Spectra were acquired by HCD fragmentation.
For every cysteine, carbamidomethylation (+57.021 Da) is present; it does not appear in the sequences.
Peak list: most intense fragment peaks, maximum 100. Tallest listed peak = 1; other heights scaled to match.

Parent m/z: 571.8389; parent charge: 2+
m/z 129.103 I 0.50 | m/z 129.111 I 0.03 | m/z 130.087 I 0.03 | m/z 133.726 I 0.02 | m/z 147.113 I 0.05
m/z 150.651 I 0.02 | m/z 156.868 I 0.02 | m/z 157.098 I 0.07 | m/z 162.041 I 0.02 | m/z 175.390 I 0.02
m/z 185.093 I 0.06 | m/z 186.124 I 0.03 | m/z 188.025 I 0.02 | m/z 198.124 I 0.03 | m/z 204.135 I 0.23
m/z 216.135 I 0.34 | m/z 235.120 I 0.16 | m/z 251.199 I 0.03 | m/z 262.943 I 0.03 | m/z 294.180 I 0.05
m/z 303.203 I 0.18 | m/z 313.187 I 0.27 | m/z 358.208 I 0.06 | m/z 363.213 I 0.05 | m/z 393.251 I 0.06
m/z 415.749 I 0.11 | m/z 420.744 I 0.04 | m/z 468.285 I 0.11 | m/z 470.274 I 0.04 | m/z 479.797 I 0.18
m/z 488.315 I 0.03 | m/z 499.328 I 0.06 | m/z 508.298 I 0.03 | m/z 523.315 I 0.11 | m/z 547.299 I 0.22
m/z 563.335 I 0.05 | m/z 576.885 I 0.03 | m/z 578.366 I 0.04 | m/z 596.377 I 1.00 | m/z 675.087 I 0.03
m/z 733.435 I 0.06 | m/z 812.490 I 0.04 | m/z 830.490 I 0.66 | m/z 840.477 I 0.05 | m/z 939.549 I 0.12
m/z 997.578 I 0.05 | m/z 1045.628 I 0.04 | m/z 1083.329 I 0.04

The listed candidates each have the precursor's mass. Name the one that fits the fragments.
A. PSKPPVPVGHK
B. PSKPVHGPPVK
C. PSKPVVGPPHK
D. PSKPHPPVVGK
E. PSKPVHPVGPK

D fits best.

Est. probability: 0.99
Annotation:
129.103: y1-H2O
130.087: y1-NH3
147.113: y1
157.098: a2
185.093: b2
186.124: y2-H2O
198.124: int(SK-H2O)
204.135: y2
216.135: int(SK)
235.120: int(PH)
294.180: int(PPV)
303.203: y3
313.187: b3
363.213: int(KPH)
393.251: int(PPVV)
415.749: y8++
420.744: b8++
470.274: b9++
479.797: y9++
499.328: y5
523.315: y10++
547.299: b5
563.335: precursor-NH3++
596.377: y6
733.435: y7
830.490: y8
840.477: b8
939.549: b9
1045.628: y10